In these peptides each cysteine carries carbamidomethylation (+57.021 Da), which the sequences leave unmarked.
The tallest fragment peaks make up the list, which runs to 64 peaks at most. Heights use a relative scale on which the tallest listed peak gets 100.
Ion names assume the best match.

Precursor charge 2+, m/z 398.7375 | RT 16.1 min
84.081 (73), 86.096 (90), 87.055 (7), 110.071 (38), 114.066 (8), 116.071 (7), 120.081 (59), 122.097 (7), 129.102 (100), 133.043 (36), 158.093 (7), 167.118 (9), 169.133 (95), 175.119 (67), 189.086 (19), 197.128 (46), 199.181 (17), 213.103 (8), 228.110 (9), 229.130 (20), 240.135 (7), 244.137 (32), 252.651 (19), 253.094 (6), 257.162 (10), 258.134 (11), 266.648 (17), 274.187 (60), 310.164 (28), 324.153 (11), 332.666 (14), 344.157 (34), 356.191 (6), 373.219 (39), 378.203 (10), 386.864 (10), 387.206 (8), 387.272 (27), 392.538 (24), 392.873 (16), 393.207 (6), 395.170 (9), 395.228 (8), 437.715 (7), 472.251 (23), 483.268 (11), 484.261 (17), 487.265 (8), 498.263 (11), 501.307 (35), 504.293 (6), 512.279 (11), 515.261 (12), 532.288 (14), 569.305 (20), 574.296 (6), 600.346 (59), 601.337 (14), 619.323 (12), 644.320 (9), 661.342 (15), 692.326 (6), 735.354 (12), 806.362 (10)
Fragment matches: 169.133 -> a2, 86.096 -> imm. L/I, 175.119 -> y1, 600.346 -> y5, 197.128 -> b2, 373.219 -> y3, 484.261 -> y4-NH3, 483.268 -> y4-H2O, 158.093 -> y1-NH3, 356.191 -> y3-NH3
Candidate peptides:
* [+26.0157]-GLVQPTR, probability 80%
* another sequence or form, probability 20%

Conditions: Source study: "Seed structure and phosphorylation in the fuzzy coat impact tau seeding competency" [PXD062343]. The sample under study is from Homo sapiens. The study asks how tau filament core structure and phosphorylation of the disordered fuzzy coat affect tau seeding in primary neurons and mice. For the proteomics part, tau was phosphorylated in vitro with single kinases (CK1 delta, GSK3 beta, SAPK4) or a combination of all three. Excised gel bands were analysed by LC-MS/MS to map phosphorylation sites against untreated tau, with one run per treatment. Sample details: treatment: GSK3 beta + SAPK4 (MAPK13) + CK1 delta kinases. Digest: trypsin. Recorded with HCD fragmentation (instrument: Orbitrap Exploris 480).